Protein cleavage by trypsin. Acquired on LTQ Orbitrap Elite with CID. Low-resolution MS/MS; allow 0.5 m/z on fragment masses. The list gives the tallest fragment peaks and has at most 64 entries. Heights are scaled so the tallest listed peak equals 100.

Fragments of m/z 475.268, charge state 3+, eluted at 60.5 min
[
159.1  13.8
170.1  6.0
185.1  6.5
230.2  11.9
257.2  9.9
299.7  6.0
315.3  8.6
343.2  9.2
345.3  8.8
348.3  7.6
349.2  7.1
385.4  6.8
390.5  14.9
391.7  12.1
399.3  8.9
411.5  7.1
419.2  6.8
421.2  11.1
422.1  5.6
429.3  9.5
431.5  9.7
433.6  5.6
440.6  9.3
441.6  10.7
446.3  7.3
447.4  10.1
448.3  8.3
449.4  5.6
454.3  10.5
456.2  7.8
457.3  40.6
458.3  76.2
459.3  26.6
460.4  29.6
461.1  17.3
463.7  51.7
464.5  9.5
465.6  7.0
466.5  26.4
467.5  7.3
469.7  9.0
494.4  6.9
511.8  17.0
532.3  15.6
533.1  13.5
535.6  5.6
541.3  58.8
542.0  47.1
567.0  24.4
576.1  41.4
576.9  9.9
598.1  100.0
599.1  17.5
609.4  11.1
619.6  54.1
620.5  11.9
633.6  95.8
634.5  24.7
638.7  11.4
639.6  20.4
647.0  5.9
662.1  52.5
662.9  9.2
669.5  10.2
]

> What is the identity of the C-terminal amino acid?
Lysine, K.

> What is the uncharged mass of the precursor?
That works out to 1422.782 Da: (m/z − 1.00728) × 3.

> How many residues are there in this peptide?
14 amino acid residues.

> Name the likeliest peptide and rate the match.
TGAIEAVIAHTVNK
Match confidence: high

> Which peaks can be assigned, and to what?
{"y4": 461.1, "y5^2": 299.7, "y10^2": 541.3, "y12^2": 633.6, "y13^2": 662.1, "b2": 159.1, "b3": 230.2, "b4": 343.2, "b13^2": 639.6, "y8^2 or y13^3": 441.6, "y5 or y11^2": 598.1}

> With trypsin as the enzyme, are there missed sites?
None.

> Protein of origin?
C4-dicarboxylate anaerobic carrier,DcuC family (SAMEA1402366_02246, A0AB74R4H2), residues 97 to 110 (not unique: other genes encoding it, 5).